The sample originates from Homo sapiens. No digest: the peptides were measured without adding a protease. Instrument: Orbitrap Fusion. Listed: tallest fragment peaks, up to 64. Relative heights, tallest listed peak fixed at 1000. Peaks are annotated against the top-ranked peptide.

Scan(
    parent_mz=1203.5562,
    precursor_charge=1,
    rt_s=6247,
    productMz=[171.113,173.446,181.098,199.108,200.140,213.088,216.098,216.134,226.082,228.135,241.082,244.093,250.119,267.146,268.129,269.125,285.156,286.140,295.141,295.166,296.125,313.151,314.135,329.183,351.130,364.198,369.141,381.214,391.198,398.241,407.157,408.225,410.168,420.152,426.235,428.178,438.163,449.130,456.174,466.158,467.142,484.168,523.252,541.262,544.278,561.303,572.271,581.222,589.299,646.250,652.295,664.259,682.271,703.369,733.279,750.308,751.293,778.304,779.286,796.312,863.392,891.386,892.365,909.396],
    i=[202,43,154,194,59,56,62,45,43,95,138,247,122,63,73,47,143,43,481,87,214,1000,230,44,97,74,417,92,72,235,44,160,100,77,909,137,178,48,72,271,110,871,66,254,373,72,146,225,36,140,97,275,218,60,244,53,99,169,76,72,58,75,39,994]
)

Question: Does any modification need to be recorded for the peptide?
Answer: Yes, the peptide bears cyclisation to pyroglutamate on the N-terminus.

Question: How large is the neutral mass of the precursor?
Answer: Take the m/z, subtract 1.00728, multiply what remains by 1, and you get 1202.549 Da.

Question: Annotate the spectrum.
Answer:
295.166 → y2 +YI
241.082 → b2 +(pyro)-QE
369.141 → b3 +Q
484.168 → b4 +D
581.222 → b5 +P
682.271 → b6 +T
796.312 → b7 +N
909.396 → b8 +L
703.369 → y6-NH3
664.259 → b6-H2O
778.304 → b7-H2O
779.286 → b7-NH3
891.386 → b8-H2O
892.365 → b8-NH3
213.088 → a2
456.174 → a4
295.141 → int PTN-H2O
296.125 → int DPT-H2O
313.151 → int PTN
314.135 → int DPT
329.183 → int TNL
391.198 → int NLY
426.235 → int PTNL
428.178 → int DPTN
589.299 → int PTNLY

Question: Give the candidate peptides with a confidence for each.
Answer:
#1 (pyro)-QEQDPTNLYI [confident, 99%]

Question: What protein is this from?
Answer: RNA-binding motif, single-stranded-interacting protein 1 (RBMS1, P29558), residues 136 to 145; number of other genes with the same peptide: 2.

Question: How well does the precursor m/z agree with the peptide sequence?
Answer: +2.8 ppm, based on a calculated m/z of 1203.5528.